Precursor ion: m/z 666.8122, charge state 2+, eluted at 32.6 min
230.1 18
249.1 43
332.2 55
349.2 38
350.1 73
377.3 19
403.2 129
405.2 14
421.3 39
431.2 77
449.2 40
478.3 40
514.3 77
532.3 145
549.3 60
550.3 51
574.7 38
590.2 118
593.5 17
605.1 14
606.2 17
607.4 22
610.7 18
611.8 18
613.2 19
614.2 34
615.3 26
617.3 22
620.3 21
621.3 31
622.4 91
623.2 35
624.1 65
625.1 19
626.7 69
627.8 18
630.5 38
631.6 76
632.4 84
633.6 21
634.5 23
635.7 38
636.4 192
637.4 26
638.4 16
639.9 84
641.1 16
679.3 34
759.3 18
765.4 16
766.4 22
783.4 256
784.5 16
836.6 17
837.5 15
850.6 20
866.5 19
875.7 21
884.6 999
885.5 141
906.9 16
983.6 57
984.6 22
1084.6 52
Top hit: [Gln->pyro-Glu]-QHTVTFSAESSR
Confidence: 0.99
Next best: none in contention
PTMs: cyclisation to pyroglutamate on the N-terminus
Elemental formula: C56H85N17O21
Calculated monoisotopic mass: 1331.6106 Da
Mass error: -0.6 ppm
Bond coverage: 8 of 11
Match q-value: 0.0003
Neutral mass: 1331.610 Da
Stretches of unproven order: Q1-H2, S10-R12
Assignments: 884.6 -> y8, 783.4 -> y7, 636.4 -> y6, 532.3 -> b5-H2O or y5-NH3, 885.5 -> y8 M+1, 431.2 -> b4-H2O, 350.1 -> b3, 549.3 -> y5, 983.6 -> y9, 1084.6 -> y10, 550.3 -> b5, 249.1 -> b2, 478.3 -> y4, 449.2 -> b4, 421.3 -> a4, 349.2 -> y3, 679.3 -> b6-H2O, 637.4 -> y6 M+1

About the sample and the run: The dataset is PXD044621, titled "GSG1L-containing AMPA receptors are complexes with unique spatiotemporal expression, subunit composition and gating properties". Derived from Rattus norvegicus. Conditions of this sample: material: brain membranes; extract: affinity purified protein complexes, in-gel tryptic digest. The proteins had been digested by trypsin. Acquisition was done on LTQ Orbitrap Elite. Fragment tolerance: 0.5 m/z.